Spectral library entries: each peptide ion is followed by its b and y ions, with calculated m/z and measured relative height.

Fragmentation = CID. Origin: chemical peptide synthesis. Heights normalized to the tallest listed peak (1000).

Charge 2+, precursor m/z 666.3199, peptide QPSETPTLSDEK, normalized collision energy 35
226.119 : 5 "b2"
276.155 : 57 "y2"
313.151 : 1 "b3"
346.677 : 1 "y6^2"
391.182 : 55 "y3"
395.203 : 5 "y7^2"
442.193 : 3 "b4"
445.727 : 13 "y8^2"
478.214 : 288 "y4"
510.248 : 1 "y9^2"
543.241 : 7 "b5"
553.764 : 57 "y10^2"
591.298 : 61 "y5"
602.291 : 19 "y11^2"
640.294 : 54 "b6"
692.346 : 23 "y6"
741.341 : 1 "b7"
789.399 : 1000 "y7"
854.425 : 3 "b8"
890.447 : 357 "y8"
941.457 : 2 "b9"
1019.489 : 19 "y9"
1056.484 : 30 "b10"
1106.521 : 61 "y10"
1185.527 : 8 "b11"
1203.574 : 2 "y11"

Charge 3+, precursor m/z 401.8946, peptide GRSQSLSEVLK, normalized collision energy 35
147.113 : 50 "y1"
151.085 : 1 "b3^2"
180.136 : 1 "y3^2"
214.130 : 12 "b2"
215.114 : 37 "b4^2"
244.658 : 16 "y4^2"
258.630 : 55 "b5^2"
260.197 : 33 "y2"
288.174 : 106 "y5^2"
301.162 : 332 "b3"
315.172 : 659 "b6^2"
344.716 : 157 "y6^2"
358.688 : 99 "b7^2"
359.265 : 69 "y3"
388.232 : 50 "y7^2"
423.209 : 19 "b8^2"
429.220 : 56 "b4"
452.261 : 7 "y8^2"
472.743 : 70 "b9^2"
488.308 : 128 "y4"
495.777 : 11 "y9^2"
516.253 : 92 "b5"
529.285 : 61 "b10^2"
575.340 : 1000 "y5"
629.337 : 34 "b6"
688.424 : 110 "y6"
716.369 : 2 "b7"
775.456 : 27 "y7"
845.411 : 1 "b8"
944.480 : 2 "b9"

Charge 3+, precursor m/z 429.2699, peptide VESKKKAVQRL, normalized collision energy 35
132.102 : 34 "y1"
222.626 : 9 "b4^2"
229.118 : 142 "b2"
258.169 : 13 "y4^2"
286.674 : 11 "b5^2"
288.203 : 94 "y2"
293.687 : 23 "y5^2"
316.150 : 13 "b3"
350.721 : 1000 "b6^2"
357.735 : 100 "y6^2"
386.240 : 361 "b7^2"
416.262 : 95 "y3"
421.782 : 97 "y7^2"
435.774 : 13 "b8^2"
444.245 : 5 "b4"
485.830 : 111 "y8^2"
499.803 : 219 "b9^2"
515.330 : 95 "y4"
529.346 : 753 "y9^2"
572.340 : 14 "b5"
577.854 : 324 "b10^2"
586.367 : 162 "y5"
593.867 : 330 "y10^2"
700.435 : 9 "b6"
714.462 : 27 "y6"
842.557 : 10 "y7"

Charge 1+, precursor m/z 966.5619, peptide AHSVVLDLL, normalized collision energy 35
296.135 : 16 "b3"
360.213 : 1 "y3"
395.204 : 32 "b4"
473.297 : 6 "y4"
494.272 : 121 "b5"
572.365 : 19 "y5"
607.356 : 146 "b6"
671.434 : 8 "y6"
722.383 : 356 "b7"
758.466 : 16 "y7"
835.467 : 1000 "b8"
895.525 : 7 "y8"